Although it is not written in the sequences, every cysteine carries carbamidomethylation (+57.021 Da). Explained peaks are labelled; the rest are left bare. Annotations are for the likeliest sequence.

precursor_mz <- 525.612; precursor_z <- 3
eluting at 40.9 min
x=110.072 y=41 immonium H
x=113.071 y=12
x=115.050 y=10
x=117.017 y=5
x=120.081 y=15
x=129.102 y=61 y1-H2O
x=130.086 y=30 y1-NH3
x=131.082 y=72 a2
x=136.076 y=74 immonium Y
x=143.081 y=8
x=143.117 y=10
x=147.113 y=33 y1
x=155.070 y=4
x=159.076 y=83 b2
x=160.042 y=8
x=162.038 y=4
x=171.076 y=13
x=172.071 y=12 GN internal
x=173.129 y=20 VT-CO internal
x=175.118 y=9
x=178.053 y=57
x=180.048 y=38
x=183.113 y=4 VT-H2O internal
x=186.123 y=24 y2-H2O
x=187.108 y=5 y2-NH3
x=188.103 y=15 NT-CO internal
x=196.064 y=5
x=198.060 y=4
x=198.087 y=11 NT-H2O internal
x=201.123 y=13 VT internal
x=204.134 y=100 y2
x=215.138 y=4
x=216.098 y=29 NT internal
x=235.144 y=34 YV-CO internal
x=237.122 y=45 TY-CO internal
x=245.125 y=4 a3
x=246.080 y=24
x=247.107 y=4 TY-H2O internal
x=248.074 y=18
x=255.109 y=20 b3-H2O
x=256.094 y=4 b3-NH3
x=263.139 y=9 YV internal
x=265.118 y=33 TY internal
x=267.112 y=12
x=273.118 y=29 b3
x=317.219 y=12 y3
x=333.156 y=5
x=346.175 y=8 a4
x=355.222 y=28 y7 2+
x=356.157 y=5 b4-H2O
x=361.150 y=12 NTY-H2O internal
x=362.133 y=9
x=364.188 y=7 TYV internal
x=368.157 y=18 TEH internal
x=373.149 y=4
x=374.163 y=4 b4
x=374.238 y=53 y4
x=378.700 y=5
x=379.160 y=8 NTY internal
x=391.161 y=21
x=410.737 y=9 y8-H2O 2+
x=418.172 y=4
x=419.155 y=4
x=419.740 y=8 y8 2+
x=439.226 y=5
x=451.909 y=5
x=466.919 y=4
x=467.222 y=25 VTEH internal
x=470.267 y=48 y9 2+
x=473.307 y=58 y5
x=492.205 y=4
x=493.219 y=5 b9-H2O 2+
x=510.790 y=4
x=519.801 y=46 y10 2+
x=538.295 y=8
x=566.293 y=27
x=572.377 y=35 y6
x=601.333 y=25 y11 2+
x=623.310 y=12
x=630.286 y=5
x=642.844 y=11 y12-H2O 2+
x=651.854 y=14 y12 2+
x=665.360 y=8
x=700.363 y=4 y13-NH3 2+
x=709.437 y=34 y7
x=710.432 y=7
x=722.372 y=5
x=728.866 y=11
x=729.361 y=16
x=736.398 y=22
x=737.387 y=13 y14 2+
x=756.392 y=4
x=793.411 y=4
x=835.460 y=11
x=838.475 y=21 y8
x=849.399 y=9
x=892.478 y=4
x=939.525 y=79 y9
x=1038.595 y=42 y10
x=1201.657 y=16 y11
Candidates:
- TGNTYVTEHVVGIGK | confident
Monoisotopic mass: 1573.8100 Da; Matched intensity: 75%; Bonds covered: 14 of 14; Stretches of unproven order: none

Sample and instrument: Experimental condition: organism: human gut metagenome; material: feces; clinical group: healthy; extract: protein fraction from sequential DNA/RNA/protein extraction, in-gel tryptic digest. Peptides were generated by digestion with trypsin. Instrument | Q Exactive HF.